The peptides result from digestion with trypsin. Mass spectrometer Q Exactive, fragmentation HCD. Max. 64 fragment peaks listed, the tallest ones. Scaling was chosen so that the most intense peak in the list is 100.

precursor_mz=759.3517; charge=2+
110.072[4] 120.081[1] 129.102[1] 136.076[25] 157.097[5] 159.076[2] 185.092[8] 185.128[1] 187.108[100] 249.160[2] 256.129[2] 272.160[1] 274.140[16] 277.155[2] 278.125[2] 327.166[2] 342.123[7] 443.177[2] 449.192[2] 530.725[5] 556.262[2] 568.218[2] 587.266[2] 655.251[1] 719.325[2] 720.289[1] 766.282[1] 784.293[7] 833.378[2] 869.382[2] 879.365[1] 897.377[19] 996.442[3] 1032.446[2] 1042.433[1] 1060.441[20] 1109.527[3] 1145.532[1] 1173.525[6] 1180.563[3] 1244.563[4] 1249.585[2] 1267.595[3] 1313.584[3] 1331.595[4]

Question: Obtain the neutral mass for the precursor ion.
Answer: A neutral mass of 1516.689 Da follows from (m/z − 1.00728) × 2.

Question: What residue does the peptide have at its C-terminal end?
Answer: The residue is alanine (A).

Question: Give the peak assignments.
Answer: y2 = 187.108, y3 = 274.140, b3 = 342.123, b5 = 568.218, b6 = 655.251, b7 = 784.293, b8 = 897.377, b8^2 = 449.192, b9 = 1060.441, b9^2 = 530.725, b10 = 1173.525, b10^2 = 587.266, b11 = 1244.563, b12 = 1331.595, y3-18 = 256.129, y4-18 = 327.166, b3-64 = 278.125, b7-18 = 766.282, b8-64 = 833.378, b8-18 = 879.365, b9-64 = 996.442, b9-18 = 1042.433, b10-64 = 1109.527, b11-64 = 1180.563, b12-64 = 1267.595, b12-18 = 1313.584, a8 = 869.382, a9 = 1032.446, a10 = 1145.532, int. SP-28 = 157.097, int. AS = 159.076, int. SP = 185.092, int. LA = 185.128, int. IY-28 = 249.160, int. LAS = 272.160, int. IY = 277.155, int. PESE = 443.177, int. PESEI = 556.262, int. PESEIY = 719.325, immonium H = 110.072, immonium Y = 136.076

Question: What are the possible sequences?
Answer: M[Oxidation]GHPESEIYLASPA, probability 95%

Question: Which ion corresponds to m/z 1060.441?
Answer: Identity of m/z 1060.441: b9 - the first 9 residues (MGHPESEIY), charge 1+.

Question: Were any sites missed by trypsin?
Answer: Missed sites: 0.